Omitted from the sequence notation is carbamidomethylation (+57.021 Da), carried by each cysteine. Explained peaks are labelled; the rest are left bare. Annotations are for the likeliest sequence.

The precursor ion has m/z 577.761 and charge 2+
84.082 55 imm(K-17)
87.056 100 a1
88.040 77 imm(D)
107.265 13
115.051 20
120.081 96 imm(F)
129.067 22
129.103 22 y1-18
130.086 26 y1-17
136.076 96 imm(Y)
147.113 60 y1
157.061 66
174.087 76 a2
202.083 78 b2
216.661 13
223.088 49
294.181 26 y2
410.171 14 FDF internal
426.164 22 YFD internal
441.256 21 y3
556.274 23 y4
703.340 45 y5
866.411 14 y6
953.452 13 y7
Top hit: NSSYFDFFK [99%]
PTMs: none
Monoisotopic mass: 1153.5080 Da
Matched intensity: 83%
Cleavages seen: 7 of 8
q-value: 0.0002
Protein: Major facilitator superfamily (MFS) profile domain-containing protein (SMACR_08038, A0A8S8ZRH2)
Position in protein: 275-283
Taxon: Sordaria macrospora
Order not fixed by the main ion series: N1-S2

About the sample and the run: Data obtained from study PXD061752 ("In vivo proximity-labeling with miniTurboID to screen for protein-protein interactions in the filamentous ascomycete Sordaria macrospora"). The sample was taken from Sordaria macrospora. Proteolysis: trypsin. The experiment used Q Exactive HF as its mass spectrometer. The peak lists were processed by MaxQuant, which moves fragments of known charge to their 1+ m/z.